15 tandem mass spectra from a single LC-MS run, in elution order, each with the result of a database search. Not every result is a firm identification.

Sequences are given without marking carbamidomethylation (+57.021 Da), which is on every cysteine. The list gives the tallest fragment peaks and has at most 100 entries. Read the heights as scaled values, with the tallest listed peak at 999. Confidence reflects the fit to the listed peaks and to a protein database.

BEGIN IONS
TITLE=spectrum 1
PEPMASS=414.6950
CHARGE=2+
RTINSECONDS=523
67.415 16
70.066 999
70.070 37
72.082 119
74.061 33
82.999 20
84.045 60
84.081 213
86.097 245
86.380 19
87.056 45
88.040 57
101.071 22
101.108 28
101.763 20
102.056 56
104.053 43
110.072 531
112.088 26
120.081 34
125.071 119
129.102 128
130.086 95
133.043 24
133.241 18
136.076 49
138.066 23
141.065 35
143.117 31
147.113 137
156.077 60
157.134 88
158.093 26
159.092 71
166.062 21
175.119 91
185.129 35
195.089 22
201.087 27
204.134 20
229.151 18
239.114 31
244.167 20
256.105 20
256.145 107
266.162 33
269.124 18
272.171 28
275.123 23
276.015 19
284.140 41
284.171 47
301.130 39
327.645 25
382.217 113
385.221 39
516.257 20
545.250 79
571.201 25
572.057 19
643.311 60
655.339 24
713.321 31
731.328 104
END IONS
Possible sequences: no reliable match

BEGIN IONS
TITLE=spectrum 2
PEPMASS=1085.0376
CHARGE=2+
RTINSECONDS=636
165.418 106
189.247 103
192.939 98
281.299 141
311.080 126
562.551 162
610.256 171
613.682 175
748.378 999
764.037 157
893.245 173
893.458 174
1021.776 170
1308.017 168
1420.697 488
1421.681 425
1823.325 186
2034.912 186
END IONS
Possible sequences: no confident match

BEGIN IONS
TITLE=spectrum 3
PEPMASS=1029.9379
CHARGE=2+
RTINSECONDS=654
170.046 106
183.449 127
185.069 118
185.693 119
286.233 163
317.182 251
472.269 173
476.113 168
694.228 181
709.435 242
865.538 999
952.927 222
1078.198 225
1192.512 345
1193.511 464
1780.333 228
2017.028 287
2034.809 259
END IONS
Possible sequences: no peptide assigned

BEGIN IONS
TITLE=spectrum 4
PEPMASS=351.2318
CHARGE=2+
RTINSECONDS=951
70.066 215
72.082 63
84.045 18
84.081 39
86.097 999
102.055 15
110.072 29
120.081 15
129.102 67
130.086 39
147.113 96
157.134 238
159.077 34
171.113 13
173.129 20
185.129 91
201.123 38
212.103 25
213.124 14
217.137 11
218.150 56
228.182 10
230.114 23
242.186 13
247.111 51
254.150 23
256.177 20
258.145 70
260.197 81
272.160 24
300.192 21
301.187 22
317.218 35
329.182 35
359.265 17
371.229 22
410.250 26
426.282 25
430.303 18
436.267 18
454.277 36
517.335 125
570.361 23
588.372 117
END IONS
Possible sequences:
* LASIVAK, probability 55%
* LASAVLK, probability 35%
More than one peptide fits the precursor and some of the fragments.
Annotated peaks, taking the likeliest candidate:
147.113 → y1
218.150 → y2
317.218 → y3
430.303 → y4
517.335 → y5
588.372 → y6
185.129 → b2
272.160 → b3
129.102 → y1-H2O
130.086 → y1-NH3
201.123 → y2-NH3
300.192 → y3-NH3
570.361 → y6-H2O
254.150 → b3-H2O
157.134 → a2
159.077 → int. AS
171.113 → int. VA
371.229 → int. ASIV
72.082 → immonium V
84.081 → immonium K-NH3
86.097 → immonium L/I

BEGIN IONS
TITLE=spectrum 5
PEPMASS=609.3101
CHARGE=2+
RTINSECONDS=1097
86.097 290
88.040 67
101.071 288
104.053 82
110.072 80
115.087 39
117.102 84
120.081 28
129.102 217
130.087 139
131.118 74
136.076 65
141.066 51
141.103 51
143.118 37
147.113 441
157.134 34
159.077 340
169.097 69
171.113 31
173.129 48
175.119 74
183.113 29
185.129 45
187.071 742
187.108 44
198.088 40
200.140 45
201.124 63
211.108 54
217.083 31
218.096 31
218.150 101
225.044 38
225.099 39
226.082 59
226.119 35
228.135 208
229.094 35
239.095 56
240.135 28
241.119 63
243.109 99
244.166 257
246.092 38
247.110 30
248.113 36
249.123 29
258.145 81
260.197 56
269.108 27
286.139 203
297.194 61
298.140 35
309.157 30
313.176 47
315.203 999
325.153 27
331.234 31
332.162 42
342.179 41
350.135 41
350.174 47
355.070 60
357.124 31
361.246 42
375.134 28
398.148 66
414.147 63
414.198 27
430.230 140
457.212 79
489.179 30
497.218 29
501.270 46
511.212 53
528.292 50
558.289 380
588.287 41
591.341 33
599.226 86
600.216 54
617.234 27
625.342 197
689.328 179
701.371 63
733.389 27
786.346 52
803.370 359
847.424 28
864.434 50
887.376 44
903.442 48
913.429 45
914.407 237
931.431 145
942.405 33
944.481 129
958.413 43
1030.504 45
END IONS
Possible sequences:
* KWWSSGAGNPK, probability 35%
Annotated peaks:
147.113 → y1
244.166 → y2
903.442 → y9
501.270 → b3
588.287 → b4
803.370 → b7
129.102 → y1-H2O
130.087 → y1-NH3
350.174 → y8-H2O 2+
786.346 → b7-NH3
Apparently also in the isolation window: DAVQNMGADPAK, 2+, precursor 608.79. Ions: b2 187.071, y2 218.150, b3 286.139, y3 315.203, b4 414.198, y4 430.230, y6 558.289, y7 689.328, y9 931.431, y10 1030.504

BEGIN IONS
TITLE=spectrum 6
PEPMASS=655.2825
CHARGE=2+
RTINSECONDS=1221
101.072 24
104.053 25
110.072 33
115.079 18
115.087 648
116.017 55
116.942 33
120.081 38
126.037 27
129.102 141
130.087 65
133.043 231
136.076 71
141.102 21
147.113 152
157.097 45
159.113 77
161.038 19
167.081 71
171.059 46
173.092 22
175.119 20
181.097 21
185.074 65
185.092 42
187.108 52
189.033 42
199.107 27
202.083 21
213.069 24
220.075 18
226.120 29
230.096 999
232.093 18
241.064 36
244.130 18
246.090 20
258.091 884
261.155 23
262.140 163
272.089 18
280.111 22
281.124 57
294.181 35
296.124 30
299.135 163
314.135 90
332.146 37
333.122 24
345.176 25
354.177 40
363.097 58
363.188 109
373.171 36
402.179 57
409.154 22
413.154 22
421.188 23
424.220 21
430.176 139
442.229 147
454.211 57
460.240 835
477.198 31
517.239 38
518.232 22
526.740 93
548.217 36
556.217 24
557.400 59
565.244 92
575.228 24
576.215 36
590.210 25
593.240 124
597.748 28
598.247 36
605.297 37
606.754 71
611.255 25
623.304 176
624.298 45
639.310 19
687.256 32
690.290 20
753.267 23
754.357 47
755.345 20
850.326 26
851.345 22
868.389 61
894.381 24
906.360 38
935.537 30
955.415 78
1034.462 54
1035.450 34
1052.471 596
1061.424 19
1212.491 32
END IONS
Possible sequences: no peptide assigned

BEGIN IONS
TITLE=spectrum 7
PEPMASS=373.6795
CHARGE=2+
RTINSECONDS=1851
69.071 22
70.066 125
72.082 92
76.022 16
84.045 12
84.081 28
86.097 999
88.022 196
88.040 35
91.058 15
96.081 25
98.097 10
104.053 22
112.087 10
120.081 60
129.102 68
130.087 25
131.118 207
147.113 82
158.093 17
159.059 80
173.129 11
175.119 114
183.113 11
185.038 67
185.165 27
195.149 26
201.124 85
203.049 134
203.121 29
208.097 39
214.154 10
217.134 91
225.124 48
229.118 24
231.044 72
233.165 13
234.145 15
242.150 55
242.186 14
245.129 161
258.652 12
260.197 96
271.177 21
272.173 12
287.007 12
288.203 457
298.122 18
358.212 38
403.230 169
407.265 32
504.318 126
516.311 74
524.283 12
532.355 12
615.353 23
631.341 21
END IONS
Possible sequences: unassigned

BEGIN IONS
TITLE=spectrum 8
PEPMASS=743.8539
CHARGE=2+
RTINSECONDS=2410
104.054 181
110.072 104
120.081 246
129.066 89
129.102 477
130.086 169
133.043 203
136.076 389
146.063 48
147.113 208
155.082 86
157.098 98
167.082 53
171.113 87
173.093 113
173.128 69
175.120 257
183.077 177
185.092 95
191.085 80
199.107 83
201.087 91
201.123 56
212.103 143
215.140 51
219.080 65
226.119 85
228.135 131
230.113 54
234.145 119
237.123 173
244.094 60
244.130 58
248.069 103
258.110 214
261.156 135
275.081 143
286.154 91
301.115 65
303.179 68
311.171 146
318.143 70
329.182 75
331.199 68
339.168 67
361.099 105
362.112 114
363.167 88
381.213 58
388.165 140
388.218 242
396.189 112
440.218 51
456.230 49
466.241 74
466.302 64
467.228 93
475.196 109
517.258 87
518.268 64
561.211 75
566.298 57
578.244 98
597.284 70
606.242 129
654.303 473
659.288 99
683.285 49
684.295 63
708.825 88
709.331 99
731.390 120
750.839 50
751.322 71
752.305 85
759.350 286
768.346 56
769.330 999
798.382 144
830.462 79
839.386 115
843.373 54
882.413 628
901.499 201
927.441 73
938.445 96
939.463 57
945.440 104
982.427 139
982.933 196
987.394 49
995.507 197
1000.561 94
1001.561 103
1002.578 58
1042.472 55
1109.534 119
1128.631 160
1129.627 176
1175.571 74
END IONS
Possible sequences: no reliable match

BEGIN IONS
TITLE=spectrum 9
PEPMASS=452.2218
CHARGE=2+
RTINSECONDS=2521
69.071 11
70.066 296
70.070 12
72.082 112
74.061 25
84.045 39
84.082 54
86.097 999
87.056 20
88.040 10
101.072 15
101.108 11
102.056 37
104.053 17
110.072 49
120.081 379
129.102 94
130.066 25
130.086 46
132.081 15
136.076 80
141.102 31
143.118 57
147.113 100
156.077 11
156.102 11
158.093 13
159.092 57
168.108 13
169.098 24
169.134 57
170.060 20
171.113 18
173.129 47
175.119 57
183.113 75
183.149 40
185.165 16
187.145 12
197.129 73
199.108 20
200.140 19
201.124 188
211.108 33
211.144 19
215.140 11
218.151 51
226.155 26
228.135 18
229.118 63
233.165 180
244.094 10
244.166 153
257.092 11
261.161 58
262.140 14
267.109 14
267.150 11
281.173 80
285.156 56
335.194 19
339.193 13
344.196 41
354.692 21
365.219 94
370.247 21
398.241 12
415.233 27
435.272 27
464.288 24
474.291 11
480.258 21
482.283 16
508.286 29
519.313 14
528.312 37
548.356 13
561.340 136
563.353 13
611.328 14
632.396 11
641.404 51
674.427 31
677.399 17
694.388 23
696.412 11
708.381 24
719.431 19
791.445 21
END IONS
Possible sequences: no reliable match

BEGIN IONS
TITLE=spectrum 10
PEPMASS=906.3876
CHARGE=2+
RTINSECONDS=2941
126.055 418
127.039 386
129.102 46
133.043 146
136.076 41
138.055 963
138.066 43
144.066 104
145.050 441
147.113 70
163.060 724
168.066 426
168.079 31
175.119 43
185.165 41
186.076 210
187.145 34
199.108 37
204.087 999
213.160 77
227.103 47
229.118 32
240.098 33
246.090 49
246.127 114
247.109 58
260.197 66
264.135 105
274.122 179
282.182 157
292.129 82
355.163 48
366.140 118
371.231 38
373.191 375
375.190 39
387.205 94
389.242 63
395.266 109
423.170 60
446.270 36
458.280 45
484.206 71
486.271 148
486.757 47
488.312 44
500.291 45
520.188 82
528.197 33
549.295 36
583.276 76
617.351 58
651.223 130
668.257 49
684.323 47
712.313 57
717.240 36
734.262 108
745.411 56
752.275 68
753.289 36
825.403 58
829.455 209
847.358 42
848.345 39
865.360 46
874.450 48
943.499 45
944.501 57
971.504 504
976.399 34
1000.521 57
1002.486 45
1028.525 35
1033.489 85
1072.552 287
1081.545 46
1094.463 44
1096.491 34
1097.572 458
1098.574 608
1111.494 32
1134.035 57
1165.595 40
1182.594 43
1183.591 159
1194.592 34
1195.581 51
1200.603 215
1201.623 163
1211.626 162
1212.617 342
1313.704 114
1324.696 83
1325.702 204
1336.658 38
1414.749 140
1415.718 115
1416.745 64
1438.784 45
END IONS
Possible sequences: none found

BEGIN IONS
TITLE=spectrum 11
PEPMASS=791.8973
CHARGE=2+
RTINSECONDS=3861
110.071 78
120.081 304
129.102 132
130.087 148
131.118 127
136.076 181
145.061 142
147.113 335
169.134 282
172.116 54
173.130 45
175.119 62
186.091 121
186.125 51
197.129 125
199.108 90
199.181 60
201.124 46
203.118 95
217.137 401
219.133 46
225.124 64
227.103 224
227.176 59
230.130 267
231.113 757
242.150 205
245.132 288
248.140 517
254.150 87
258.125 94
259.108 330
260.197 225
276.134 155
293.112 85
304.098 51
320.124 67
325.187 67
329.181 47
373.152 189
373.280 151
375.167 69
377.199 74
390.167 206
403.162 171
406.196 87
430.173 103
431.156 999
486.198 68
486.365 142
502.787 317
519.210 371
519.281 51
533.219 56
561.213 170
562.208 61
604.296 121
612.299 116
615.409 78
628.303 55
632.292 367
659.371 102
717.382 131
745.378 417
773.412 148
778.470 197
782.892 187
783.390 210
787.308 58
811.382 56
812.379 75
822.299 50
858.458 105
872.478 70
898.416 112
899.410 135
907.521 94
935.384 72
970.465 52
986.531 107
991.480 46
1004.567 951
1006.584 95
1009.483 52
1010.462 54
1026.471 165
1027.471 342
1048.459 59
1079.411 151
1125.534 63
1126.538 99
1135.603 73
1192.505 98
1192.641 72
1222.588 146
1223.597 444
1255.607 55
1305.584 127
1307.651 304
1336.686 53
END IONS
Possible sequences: no peptide assigned

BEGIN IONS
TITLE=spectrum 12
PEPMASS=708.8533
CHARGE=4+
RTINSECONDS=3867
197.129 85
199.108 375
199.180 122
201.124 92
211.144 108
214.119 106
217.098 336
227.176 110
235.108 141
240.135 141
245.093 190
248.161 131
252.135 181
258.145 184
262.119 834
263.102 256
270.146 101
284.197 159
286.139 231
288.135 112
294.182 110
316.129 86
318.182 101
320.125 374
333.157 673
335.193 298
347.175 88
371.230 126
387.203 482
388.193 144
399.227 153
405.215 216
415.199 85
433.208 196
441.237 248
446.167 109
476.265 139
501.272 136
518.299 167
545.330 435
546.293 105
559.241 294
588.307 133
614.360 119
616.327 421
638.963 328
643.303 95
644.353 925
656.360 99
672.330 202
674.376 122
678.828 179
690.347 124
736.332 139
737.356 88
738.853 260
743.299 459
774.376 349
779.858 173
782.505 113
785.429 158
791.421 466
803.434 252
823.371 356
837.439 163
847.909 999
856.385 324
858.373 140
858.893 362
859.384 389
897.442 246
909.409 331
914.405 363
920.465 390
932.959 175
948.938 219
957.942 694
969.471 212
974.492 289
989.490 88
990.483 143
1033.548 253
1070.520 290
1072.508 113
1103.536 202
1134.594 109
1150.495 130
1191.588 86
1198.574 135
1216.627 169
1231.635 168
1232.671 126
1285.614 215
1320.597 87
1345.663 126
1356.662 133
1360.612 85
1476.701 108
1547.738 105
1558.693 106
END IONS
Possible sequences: unknown

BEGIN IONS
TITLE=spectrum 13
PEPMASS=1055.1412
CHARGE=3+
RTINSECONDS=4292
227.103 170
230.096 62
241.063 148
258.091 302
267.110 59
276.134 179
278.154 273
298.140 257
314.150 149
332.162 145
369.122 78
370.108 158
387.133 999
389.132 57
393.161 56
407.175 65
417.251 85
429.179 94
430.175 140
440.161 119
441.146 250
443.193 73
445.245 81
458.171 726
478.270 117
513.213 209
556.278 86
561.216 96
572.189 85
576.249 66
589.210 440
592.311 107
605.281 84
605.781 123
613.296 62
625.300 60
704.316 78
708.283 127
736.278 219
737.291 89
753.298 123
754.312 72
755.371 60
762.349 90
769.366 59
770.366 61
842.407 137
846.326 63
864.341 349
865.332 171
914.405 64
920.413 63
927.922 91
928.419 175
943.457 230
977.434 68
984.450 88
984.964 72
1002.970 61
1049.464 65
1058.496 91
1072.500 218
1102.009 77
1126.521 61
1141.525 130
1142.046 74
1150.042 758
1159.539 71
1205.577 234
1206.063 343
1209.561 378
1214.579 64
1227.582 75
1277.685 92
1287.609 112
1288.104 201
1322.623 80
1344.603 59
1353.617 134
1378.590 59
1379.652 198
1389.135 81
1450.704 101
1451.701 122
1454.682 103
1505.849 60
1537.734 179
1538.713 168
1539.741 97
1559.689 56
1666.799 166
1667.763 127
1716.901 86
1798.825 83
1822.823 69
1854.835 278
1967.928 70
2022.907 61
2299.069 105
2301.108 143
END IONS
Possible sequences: unidentified
A peptide near this m/z would explain some peaks: CPEAMFQPSFLGMESAGIHETSYNSIMK, 3+, precursor 1054.81. Ions: b2 258.091, y2 278.154, b3 387.133, b4 458.171, y4 478.270, b5 589.210, y5 592.311, b6 736.278, y6 755.371, y7 842.407, b7 864.341, y8 943.457, y9 1072.500, y10 1209.561, y13 1450.704, y14 1537.734, y17 1854.835, y18 1967.928, y21 2299.069

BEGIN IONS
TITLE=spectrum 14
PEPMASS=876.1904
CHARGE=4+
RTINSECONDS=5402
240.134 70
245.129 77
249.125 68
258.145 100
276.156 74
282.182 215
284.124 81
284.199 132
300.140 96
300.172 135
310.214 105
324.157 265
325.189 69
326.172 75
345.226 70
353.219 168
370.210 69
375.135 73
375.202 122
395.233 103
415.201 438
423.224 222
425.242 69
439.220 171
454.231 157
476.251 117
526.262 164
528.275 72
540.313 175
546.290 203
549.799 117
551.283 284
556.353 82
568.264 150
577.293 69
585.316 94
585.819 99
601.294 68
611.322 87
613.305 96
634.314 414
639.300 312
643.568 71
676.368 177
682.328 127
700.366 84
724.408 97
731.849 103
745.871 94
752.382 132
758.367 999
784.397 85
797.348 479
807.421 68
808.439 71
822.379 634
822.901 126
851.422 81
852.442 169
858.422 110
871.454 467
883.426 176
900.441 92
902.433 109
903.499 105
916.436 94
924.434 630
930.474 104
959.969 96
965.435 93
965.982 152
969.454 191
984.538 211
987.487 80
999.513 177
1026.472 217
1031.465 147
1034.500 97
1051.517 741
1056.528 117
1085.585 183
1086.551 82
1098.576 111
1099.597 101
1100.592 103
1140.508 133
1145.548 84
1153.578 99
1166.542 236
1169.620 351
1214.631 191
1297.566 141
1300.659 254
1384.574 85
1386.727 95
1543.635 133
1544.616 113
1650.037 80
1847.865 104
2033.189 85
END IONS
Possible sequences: no confident match
A peptide near this m/z would explain some peaks: LLGDPNLEFVAMPALAPPEVQMDPAMIAEYEK, 4+, precursor 875.69. Ions: y2 276.156, b3 284.199, y3 439.220, y4 568.264, y5 639.300, y6 752.382, b8 852.442, y7 883.426, b9 999.513, y9 1051.517, b10 1098.576, y10 1166.542, b11 1169.620, b12 1300.659, y16 1847.865

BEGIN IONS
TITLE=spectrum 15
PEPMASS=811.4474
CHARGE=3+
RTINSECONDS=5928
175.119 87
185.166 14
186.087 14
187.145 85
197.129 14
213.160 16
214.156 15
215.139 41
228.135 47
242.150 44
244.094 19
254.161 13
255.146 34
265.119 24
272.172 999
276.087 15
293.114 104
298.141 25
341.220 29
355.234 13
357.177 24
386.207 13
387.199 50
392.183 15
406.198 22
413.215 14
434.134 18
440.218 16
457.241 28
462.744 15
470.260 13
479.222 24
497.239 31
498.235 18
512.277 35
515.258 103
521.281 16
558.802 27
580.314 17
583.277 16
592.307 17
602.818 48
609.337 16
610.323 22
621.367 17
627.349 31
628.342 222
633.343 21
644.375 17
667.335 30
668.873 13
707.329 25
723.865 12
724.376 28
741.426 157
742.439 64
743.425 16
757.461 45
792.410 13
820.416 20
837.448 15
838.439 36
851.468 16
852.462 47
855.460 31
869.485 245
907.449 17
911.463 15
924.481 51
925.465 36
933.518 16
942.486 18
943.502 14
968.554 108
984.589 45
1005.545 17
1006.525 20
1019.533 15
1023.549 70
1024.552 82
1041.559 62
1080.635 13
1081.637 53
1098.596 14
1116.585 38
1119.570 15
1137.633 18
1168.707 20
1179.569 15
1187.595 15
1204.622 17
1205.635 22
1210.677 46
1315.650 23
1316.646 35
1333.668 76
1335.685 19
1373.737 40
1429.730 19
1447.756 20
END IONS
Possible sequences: no reliable match

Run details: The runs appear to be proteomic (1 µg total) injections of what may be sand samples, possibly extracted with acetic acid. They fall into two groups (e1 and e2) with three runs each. Peptides were generated by digestion with trypsin. Ion dissociation was performed by HCD.